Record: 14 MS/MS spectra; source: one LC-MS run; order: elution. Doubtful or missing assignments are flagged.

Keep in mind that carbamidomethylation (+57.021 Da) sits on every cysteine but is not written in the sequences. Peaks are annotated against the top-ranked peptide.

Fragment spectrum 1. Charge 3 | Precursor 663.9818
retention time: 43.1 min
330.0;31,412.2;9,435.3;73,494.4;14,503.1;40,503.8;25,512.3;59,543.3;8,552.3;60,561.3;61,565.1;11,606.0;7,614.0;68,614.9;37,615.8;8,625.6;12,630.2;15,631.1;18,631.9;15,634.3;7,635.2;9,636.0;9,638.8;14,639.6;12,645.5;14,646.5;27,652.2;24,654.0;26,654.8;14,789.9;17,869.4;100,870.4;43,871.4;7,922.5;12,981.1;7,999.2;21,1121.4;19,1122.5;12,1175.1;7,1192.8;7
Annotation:
* 412.2 = y(4)
* 614.0 = y(6) +DS
* 869.4 = y(9) +PAS
* 435.3 = y(9)^2
* 634.3 = y(13)^2
* 1121.4 = b(10)
* 561.3 = b(10)^2
* 645.5 = b(12)^2 +PA
* 789.9 = b(15)^2 +SDS
* 922.5 = b(18)^2 +PPA
* 552.3 = b(10)-18^2
* 870.4 = y(9) 13C
* 1122.5 = b(10) 13C
Candidate: RSSQPS(+79.97)PTTVPASDSPPAK - low, 55% or RSS(+79.97)QPSPTTVPASDSPPAK - very low, 15% or RS(+79.97)SQPSPTTVPASDSPPAK - very low, 15%

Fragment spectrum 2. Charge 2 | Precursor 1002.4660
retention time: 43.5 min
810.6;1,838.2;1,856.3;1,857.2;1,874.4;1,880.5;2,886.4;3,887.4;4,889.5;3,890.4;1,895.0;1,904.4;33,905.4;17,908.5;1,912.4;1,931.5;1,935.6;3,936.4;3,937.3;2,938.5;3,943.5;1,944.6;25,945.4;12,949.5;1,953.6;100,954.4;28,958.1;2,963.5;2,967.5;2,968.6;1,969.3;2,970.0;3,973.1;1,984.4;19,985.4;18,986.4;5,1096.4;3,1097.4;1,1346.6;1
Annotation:
* 1096.4 = b(9)
* 963.5 = b(8)-18
* 953.6 = p-98^2
* 1097.4 = b(9) 13C
Candidate: SKEEQELHDIHS(+79.97)TRSK - very low, 35% or SKEEQELHDIHSTRS(+79.97)K - very low, 35% or SKEEQELHDIHST(+79.97)RSK - very low, 20%

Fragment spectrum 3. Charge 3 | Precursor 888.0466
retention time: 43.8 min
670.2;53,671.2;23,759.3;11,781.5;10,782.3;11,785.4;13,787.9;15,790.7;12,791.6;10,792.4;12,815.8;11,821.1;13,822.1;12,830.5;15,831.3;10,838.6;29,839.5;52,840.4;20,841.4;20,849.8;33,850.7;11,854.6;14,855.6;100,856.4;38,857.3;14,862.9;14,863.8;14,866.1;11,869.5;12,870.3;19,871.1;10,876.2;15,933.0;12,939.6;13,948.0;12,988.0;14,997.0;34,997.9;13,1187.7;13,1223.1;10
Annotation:
* 841.4 = y(14)^2
* 939.6 = y(16)^2 +VP
* 1187.7 = y(20)^2
* 785.4 = b(7)
* 933.0 = b(16)^2
* 997.0 = b(17)^2 +Q
* 1223.1 = b(21)^2
* 948.0 = b(17)-98^2
* 670.2 = y(6) or b(12)^2
* 792.4 = y(14)-98^2 or y(20)^3
* 855.6 = p-98^3
Candidate: SNSPENRVPTQQS(+79.97)EDDQPPEEAK - low, 40% or SNS(+79.97)PENRVPTQQSEDDQPPEEAK - very low, 30% or SNSPENRVPT(+79.97)QQSEDDQPPEEAK - very low, 10% or S(+79.97)NSPENRVPTQQSEDDQPPEEAK - very low, 10%

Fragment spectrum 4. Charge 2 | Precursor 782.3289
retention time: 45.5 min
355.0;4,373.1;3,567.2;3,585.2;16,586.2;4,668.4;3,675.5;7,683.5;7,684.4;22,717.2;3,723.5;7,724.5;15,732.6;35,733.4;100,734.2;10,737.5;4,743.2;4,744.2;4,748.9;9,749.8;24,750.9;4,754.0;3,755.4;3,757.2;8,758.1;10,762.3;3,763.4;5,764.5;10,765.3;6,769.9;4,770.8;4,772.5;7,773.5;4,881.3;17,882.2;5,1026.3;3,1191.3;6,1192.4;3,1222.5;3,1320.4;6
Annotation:
* 373.1 = y(3) +EPK
* 585.2 = y(5) +PD
* 1026.3 = y(8) +PYT(+79.97)
* 1191.3 = b(9)
* 1320.4 = b(10) +E
* 355.0 = y(3)-18
* 567.2 = y(5)-18
* 668.4 = y(6)-98
* 881.3 = b(7)-98
* 1222.5 = b(10)-98
* 733.4 = p-98^2
* 586.2 = y(5) 13C
* 882.2 = b(7)-98 13C
* 1192.4 = b(9) 13C
Candidate: TIRS(+79.97)PYT(+79.97)PDEPK - moderate, 80% or T(+79.97)IRSPYT(+79.97)PDEPK - very low, 15%

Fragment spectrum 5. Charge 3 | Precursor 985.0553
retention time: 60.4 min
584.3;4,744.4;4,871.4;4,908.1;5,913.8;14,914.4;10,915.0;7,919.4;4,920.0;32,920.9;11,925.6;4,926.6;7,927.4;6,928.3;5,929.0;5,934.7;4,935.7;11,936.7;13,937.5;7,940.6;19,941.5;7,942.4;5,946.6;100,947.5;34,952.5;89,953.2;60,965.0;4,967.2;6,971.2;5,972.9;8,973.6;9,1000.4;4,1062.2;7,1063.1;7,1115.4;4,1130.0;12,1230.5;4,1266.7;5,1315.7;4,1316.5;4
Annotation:
* 584.3 = y(4)
* 1000.4 = y(8)
* 1115.4 = y(9) +D
* 1230.5 = y(10) +D
* 744.4 = y(12)^2 +KE
* 1315.7 = y(23)^2
* 920.0 = b(16)^2
* 1316.5 = b(23)^2
* 952.5 = p-98^3
Candidate: RS(+79.97)PQGSSESTSS(+79.97)DKEDDEATDYVFR - very low, 15% or RS(+79.97)PQGSSESTS(+79.97)SDKEDDEATDYVFR - very low, 15% or RS(+79.97)PQGSSES(+79.97)TSSDKEDDEATDYVFR - very low, 5%

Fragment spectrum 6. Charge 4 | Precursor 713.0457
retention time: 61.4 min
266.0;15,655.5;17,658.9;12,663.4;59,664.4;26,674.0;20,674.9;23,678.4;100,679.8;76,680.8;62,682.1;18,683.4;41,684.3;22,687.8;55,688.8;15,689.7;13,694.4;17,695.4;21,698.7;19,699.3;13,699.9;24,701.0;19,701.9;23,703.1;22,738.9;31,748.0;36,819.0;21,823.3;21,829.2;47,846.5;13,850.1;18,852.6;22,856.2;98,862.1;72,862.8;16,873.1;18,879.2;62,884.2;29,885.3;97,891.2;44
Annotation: -
Candidate: unassigned

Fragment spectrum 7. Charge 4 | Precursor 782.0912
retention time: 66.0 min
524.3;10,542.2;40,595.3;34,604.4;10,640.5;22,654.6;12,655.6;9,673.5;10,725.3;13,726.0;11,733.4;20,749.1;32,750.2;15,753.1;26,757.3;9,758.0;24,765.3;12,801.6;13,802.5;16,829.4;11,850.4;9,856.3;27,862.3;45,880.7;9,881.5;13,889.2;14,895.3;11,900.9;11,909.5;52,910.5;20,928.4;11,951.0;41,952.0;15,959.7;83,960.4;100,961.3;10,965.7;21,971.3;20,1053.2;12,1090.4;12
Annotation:
* 959.7 = y(17)^2
* 640.5 = y(17)^3
* 673.5 = y(18)^3 +V
* 1053.2 = y(19)^2 +S
* 862.3 = y(23)^3
* 928.4 = y(25)^3 +VV
* 971.3 = y(26)^3 +E
* 542.2 = b(5)
* 1090.4 = b(10)-18
* 524.3 = b(5)-18 or y(8)^2
* 909.5 = y(16)^2 or b(19)-98^2
* 758.0 = p-98^4
Candidate: TLEVVS(+79.97)PSQSVTGSAGHTPYYQS(+79.97)PTDEK - very low, 20% or TLEVVS(+79.97)PSQSVTGS(+79.97)AGHTPYYQSPTDEK - very low, 15% or TLEVVS(+79.97)PSQSVTGSAGHT(+79.97)PYYQSPTDEK - very low, 15% or TLEVVS(+79.97)PSQSVTGSAGHTPY(+79.97)YQSPTDEK - very low, 5%

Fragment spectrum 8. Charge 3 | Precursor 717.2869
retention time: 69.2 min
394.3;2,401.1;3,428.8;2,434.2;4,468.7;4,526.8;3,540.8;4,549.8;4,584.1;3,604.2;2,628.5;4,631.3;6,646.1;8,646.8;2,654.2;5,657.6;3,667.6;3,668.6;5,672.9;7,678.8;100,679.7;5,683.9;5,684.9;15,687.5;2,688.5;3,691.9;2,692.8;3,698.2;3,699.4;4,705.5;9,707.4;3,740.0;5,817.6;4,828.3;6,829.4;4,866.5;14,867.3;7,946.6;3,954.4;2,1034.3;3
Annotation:
* 1034.3 = y(8)
* 866.5 = y(14)^2
* 468.7 = y(8)-98^2
* 401.1 = b(3)-18
* 654.2 = b(5)-18
* 684.9 = p-98^3
Candidate: EECPRPM(+15.99)SIS(+79.97)PPDFS(+79.97)PK - low, 55% or EECPRPM(+15.99)S(+79.97)ISPPDFS(+79.97)PK - very low, 30%

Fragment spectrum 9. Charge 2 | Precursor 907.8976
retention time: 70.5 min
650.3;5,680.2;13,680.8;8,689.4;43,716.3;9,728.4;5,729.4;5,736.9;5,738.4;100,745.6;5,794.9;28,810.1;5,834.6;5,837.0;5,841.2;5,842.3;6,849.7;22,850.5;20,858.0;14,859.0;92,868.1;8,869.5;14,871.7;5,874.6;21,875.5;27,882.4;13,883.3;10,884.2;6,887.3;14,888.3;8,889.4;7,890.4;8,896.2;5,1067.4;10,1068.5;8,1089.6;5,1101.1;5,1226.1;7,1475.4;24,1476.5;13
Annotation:
* 716.3 = y(6)
* 1067.4 = y(9) +PSS(+79.97)
* 1475.4 = y(13)
* 738.4 = y(13)^2
* 794.9 = y(14)^2 +L
* 680.8 = y(12)-18^2
* 689.4 = y(13)-98^2
* 650.3 = b(7)-98
* 834.6 = b(9)-98
* 859.0 = p-98^2
* 1068.5 = y(9) 13C
* 1476.5 = y(13) 13C
Candidate: LLLPGSS(+79.97)PSS(+79.97)PEDEVK - low, 55% or LLLPGS(+79.97)SPSS(+79.97)PEDEVK - very low, 30%

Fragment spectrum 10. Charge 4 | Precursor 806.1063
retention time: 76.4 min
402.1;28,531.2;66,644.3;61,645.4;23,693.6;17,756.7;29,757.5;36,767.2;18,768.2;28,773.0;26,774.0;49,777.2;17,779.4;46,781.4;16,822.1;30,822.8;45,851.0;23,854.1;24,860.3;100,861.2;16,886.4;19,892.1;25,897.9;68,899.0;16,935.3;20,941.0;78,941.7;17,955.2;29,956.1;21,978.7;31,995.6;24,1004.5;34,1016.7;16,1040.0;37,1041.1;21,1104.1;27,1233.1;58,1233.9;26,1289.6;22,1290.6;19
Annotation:
* 402.1 = y(3) +INR
* 531.2 = y(4) +E
* 644.3 = y(5) +L
* 757.5 = y(6) +I
* 886.4 = y(7) +E
* 941.7 = y(23)^3
* 1004.5 = b(17)^2
* 1040.0 = b(18)^2 +A
* 693.6 = b(18)^3
* 1104.1 = b(19)^2 +Q
* 779.4 = b(20)^3 +E
* 1233.1 = b(21)^2 +E
* 1289.6 = b(22)^2 +I
* 860.3 = b(22)^3
* 897.9 = b(23)^3 +L
* 941.0 = b(24)^3 +E
* 978.7 = b(25)^3 +I
* 1016.7 = b(26)^3 +N
* 955.2 = b(17)-98^2
* 995.6 = b(17)-18^2
* 645.4 = y(5) 13C
Candidate: SVVNS(+79.97)PHHSTQS(+79.97)DTCPLAQEEILEINR - very low, 20% or SVVNS(+79.97)PHHS(+79.97)TQSDTCPLAQEEILEINR - very low, 15% or SVVNS(+79.97)PHHSTQSDT(+79.97)CPLAQEEILEINR - very low, 15% or S(+79.97)VVNS(+79.97)PHHSTQSDTCPLAQEEILEINR - very low, 10%

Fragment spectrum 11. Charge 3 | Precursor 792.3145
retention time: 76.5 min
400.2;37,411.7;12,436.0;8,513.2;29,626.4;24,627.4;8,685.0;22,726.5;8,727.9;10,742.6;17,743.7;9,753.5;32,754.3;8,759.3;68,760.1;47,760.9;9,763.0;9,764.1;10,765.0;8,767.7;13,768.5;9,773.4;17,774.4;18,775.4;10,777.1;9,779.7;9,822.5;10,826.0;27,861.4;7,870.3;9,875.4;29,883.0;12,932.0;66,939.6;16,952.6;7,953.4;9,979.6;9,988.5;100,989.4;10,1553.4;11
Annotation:
* 400.2 = y(4)
* 513.2 = y(5) +I
* 626.4 = y(6) +L
* 822.5 = y(8) +PV
* 411.7 = y(8)^2
* 742.6 = y(14)^2
* 1553.4 = b(13)
* 875.4 = b(15)^2 +PV
* 932.0 = b(16)^2 +L
* 988.5 = b(17)^2 +I
* 883.0 = b(16)-98^2
* 939.6 = b(17)-98^2
* 979.6 = b(17)-18^2
* 777.1 = b(13)^2 or b(14)-98^2
* 826.0 = b(14)^2 or b(15)-98^2
* 759.3 = p-98^3
* 627.4 = y(6) 13C
Candidate: DS(+79.97)ALQDT(+79.97)DDSDDDPVLIPGAR - low, 45% or DS(+79.97)ALQDTDDS(+79.97)DDDPVLIPGAR - very low, 30% or DSALQDT(+79.97)DDS(+79.97)DDDPVLIPGAR - very low, 10%

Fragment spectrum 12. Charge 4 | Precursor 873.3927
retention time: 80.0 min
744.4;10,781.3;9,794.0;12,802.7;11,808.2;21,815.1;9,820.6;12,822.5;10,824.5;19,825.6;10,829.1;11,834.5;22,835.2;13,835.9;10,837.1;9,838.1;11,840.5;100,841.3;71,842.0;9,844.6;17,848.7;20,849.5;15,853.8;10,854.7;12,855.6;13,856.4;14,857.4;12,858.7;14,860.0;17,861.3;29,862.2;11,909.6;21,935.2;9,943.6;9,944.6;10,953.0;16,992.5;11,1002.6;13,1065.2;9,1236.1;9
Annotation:
* 861.3 = y(7)
* 909.6 = y(16)^2
* 953.0 = y(17)^2 +S
* 1002.6 = y(18)^2 +V
* 794.0 = b(16)^2
* 992.5 = b(20)^2 or y(28)^3
* 862.2 = y(7) 13C
Candidate: TVTDVSTIDGNAAELVSGRPLSDTTEPS(+79.97)S(+79.97)PEGK - very low, 25% or TVTDVSTIDGNAAELVSGRPLS(+79.97)DTTEPSS(+79.97)PEGK - very low, 20% or TVTDVSTIDGNAAELVSGRPLSDT(+79.97)TEPSS(+79.97)PEGK - very low, 10% or TVTDVSTIDGNAAELVSGRPLSDTT(+79.97)EPSS(+79.97)PEGK - very low, 10%

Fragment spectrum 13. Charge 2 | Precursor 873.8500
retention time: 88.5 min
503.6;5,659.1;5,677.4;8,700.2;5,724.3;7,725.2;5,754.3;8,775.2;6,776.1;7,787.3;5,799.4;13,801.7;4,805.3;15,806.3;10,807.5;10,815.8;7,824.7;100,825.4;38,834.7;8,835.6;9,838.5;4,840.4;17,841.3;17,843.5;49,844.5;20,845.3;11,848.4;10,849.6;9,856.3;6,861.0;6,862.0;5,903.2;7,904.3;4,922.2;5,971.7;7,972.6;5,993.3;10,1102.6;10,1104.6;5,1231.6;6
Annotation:
* 922.2 = y(7)
* 993.3 = y(8) +A
* 754.3 = b(7)
* 824.7 = p-98^2
Candidate: YGSGYLLAS(+79.97)T(+79.97)PESEL - very low, 35% or YGSGYLLAST(+79.97)PES(+79.97)EL - very low, 15% or YGSGYLLAS(+79.97)TPES(+79.97)EL - very low, 5%

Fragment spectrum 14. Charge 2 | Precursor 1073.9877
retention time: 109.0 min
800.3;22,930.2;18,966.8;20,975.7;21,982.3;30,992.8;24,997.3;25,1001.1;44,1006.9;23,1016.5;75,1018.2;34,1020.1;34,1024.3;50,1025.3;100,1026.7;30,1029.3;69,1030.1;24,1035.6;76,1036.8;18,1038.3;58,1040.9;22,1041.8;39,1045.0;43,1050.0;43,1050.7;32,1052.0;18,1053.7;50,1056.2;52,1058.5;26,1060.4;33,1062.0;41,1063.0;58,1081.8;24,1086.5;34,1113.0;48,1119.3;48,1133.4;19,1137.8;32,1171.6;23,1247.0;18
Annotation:
* 930.2 = y(8)
* 1058.5 = y(9) +Q
* 1171.6 = y(10) +L
* 800.3 = b(7)-18
* 1025.3 = p-98^2
Candidate: (-17.03)-QLS(+79.97)PESLGTLQFGELS(+79.97)LGK - low, 45% or (-17.03)-QLSPES(+79.97)LGTLQFGELS(+79.97)LGK - very low, 10%

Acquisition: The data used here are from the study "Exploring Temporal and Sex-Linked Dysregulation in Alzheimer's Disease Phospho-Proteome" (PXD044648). The biological source of the sample is Mus musculus. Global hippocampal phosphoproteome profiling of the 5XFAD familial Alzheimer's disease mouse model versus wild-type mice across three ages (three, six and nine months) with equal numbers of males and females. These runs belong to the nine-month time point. Sample conditions: material: hippocampus; time: 9 months of age; extract: TiO2-enriched phosphopeptides. The sample was digested using trypsin. The instrument was LTQ Orbitrap Elite, and the fragmentation method was CID. Low-resolution MS/MS; allow 0.5 m/z on fragment masses.